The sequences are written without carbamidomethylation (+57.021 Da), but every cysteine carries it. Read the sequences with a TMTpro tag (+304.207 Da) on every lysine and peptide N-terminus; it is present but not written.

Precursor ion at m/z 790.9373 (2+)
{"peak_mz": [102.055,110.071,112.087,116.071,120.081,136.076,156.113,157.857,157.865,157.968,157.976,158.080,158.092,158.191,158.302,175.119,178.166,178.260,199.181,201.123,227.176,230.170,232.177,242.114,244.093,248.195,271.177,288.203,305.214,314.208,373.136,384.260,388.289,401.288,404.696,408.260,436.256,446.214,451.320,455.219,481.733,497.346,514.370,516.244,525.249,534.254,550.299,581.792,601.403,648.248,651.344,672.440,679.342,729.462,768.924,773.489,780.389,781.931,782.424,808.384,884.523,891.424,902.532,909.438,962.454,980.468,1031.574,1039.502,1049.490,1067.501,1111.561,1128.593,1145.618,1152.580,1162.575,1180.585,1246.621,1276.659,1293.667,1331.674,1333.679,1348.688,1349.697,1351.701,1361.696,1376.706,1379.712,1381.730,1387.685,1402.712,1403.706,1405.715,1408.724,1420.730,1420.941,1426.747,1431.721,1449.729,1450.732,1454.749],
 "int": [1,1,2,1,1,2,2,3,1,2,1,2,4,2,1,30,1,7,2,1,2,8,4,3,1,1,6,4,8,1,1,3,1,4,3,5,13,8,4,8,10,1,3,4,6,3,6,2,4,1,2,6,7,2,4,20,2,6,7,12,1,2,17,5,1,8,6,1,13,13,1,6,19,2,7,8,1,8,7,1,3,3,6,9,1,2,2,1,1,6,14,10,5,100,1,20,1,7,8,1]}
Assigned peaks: 175.119 = y1, 773.489 = y7, 1145.618 = y10, 902.532 = y8, 436.256 = b1, 1049.490 = b7-H2O, 1067.501 = b7, 808.384 = b4, 1180.585 = b8, 305.214 = tag ion, 980.468 = b6, 679.342 = b3, 1162.575 = b8-H2O, 782.424 = prec-NH3++, 1293.667 = b9, 781.931 = prec-H2O++, 1031.574 = y9, 550.299 = b2, 1128.593 = y10-NH3, 672.440 = y6, 271.177 = y2-NH3, 909.438 = b5, 408.260 = a1, 401.288 = y3, 158.092 = y1-NH3, 288.203 = y2, 601.403 = y5, 514.370 = y4, 384.260 = y3-NH3, 199.181 = int(LL-CO), 227.176 = int(LL), 651.344 = a3, 891.424 = b5-H2O, 780.389 = a4, 112.087 = imm. R-NH3, 884.523 = y8-H2O, 244.093 = int(NE), 373.136 = int(NEE), 962.454 = b6-H2O, 497.346 = y4-NH3, 201.123 = int(SL), 102.055 = imm. E, 314.208 = int(SLL), 1039.502 = a7
Sequence: MNEETASLLLR, 99%
PTMs: only the fixed ones; Molecular formula: C61[13C]7H118N16[15N]2O22S; Calculated mass: 1579.8564 Da; Cleavages seen: 10 of 10; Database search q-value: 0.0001; Order not shown by the fragments: none

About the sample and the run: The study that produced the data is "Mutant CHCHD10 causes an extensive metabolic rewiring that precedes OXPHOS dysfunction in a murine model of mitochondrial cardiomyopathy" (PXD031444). Sample from Mus musculus. The sample: material: heart. The peptides come from proteins digested with trypsin. Data were collected with HCD fragmentation on Orbitrap Fusion Lumos.